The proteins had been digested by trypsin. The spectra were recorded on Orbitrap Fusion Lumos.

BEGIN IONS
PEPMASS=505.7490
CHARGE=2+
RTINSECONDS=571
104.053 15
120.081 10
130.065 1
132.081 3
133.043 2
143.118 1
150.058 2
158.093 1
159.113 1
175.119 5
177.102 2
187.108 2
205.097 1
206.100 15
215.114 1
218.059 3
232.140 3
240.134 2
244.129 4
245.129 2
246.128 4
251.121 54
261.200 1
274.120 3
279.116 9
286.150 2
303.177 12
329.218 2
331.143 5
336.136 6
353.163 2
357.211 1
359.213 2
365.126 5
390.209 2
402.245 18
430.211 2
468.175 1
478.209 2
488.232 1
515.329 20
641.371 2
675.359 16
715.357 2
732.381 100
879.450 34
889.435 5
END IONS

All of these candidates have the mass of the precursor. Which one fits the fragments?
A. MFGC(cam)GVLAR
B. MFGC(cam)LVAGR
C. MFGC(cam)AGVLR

Candidate B, MFGC(cam)LVAGR. Match counts for b and y ions: 7 for A, 10 for B and 7 for C.

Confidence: 99%
Assignments:
- 104.053: immonium M
- 120.081: immonium F
- 133.043: immonium C(cam)
- 158.093: y1-NH3
- 175.119: y1
- 177.102: internal FG-CO
- 205.097: internal FG
- 215.114: y2-NH3
- 218.059: internal GC(cam)
- 232.140: y2
- 246.128: internal C(cam)L-CO
- 251.121: a2
- 274.120: internal C(cam)L
- 279.116: b2
- 286.150: y3-NH3
- 303.177: y3
- 331.143: internal GC(cam)L
- 336.136: b3
- 365.126: internal FGC(cam)
- 402.245: y4
- 430.211: internal GC(cam)LV
- 478.209: internal FGC(cam)L
- 515.329: y5
- 675.359: y6
- 715.357: y7-NH3
- 732.381: y7
- 879.450: y8